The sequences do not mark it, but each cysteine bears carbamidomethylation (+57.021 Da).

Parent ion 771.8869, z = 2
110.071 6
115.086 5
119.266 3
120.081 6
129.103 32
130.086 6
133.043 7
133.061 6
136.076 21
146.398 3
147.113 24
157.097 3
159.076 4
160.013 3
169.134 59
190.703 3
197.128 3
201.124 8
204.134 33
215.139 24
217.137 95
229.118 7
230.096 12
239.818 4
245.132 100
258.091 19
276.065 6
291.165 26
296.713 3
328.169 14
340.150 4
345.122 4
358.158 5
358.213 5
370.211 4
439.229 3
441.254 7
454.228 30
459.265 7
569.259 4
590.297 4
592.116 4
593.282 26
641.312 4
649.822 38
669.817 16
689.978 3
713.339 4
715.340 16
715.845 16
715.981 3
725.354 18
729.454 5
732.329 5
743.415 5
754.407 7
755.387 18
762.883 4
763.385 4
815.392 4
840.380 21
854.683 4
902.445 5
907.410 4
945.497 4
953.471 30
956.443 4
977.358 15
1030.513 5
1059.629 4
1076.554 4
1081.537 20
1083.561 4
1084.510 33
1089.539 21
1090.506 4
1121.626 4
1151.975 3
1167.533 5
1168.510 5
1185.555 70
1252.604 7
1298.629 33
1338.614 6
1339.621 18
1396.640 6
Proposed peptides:
1. LMITMLDRDYSGK (confidence 99%)
Precursor error: +0.7 ppm | Share of listed intensity explained: 70% | Backbone bonds with an ion: 12 of 12 | Source protein: EF-hand domain-containing protein (NEMVEDRAFT_v1g81972, A7RI54) | Location: 46-58 | Organism: Nematostella vectensis | Order not fixed by the main ion series: none
Matched peaks: y1 = 147.113 | y2 = 204.134 | y3 = 291.165 | y4 = 454.228 | y5 = 569.259 | y6 = 725.354 | y7 = 840.380 | y8 = 953.471 | y9 = 1084.510 | y10 = 1185.555 | y10++ = 593.282 | y11 = 1298.629 | y11++ = 649.822 | y12++ = 715.340 | b2 = 245.132 | b3 = 358.213 | b4 = 459.265 | b5 = 590.297 | b9 = 1089.539 | b10 = 1252.604 | b11 = 1339.621 | b12 = 1396.640 | y1-H2O = 129.103 | y1-NH3 = 130.086 | y10-H2O = 1167.533 | y10-NH3 = 1168.510 | y11-NH3++ = 641.312 | b4-H2O = 441.254 | a2 = 217.137 | prec-H2O++ = 762.883 | int(IT-H2O) = 197.128 | int(LD-CO) = 201.124 | int(IT) = 215.139 | int(LD) = 229.118 | imm. Y = 136.076 | y12++ 13C = 715.845 | prec-H2O++ 13C = 763.385

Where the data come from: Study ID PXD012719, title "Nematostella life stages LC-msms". Source species: Nematostella vectensis. Proteins were cut into peptides with trypsin. The mass spectrometer used was Q Exactive, with HCD as the fragmentation method.